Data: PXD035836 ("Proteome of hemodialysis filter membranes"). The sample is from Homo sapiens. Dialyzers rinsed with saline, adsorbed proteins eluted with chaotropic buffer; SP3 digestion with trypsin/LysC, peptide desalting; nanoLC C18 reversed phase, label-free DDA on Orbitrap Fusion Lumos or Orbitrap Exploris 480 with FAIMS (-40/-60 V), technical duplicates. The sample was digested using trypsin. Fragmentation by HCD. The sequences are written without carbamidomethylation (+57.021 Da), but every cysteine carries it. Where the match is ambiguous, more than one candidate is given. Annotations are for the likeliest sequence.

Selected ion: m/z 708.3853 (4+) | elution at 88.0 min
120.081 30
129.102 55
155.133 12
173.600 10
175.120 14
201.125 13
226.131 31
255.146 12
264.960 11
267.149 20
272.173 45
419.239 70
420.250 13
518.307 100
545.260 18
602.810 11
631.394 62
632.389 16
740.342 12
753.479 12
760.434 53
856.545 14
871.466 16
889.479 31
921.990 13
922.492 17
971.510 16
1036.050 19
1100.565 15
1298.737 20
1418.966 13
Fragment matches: Imm-F (120.081); y1 (175.120); b2 (201.125); y2-NH3 (255.146); y2 (272.173); y3 (419.239); y4 (518.307); y5 (631.394); b7 (753.479); y6 (760.434); y7-H2O (871.466); y7 (889.479); b17++ (921.990); b17++ M+1 (922.492); b18++ (971.510); b19++ (1036.050); b20++ (1100.565); b12 (1298.737)
First choice: LSLKPTLTEESVKESAEVEEIVFPR - good, 90%
Mods: none
Monoisotopic mass: 2829.5012 Da
Precursor error: +3.9 ppm
Explained intensity: 70%
Protein: Cadherin-2 (CDH2, P19022)
Protein's organism: Homo sapiens
Neutral mass: 2829.512 Da